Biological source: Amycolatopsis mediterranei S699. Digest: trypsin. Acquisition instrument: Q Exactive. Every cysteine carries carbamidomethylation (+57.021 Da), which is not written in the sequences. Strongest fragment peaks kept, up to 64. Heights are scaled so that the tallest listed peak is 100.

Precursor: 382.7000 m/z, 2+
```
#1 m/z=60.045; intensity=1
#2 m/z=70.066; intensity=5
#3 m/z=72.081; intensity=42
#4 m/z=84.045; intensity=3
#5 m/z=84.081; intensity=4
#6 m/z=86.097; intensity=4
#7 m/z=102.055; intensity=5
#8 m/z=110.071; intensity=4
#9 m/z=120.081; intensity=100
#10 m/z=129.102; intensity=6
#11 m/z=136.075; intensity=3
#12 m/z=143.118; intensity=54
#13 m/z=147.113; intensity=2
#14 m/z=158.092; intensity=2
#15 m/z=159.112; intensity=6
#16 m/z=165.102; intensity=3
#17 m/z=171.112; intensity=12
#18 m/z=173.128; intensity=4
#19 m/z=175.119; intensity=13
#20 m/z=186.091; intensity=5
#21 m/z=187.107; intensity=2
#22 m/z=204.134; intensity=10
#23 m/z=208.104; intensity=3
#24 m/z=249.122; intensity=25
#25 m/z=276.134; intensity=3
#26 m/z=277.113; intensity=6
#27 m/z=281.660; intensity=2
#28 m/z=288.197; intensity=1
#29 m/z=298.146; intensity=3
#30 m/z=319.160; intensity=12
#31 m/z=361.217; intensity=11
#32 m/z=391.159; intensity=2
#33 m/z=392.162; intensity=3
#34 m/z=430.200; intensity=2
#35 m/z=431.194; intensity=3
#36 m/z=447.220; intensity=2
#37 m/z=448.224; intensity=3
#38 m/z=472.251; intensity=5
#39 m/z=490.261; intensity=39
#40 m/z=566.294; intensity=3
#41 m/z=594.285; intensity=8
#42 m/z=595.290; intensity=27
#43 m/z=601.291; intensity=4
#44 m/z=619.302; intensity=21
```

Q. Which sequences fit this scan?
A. AVFQDGK [0.99]

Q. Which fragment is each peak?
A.
147.113 y1
204.134 y2
319.160 y3
447.220 y4
594.285 y5
171.112 b2
129.102 y1-H2O
187.107 y2-NH3
143.118 a2
276.134 FQ internal
391.159 FQD internal
72.081 imm. V
84.045 imm. Q-NH3
84.081 imm. K-NH3
120.081 imm. F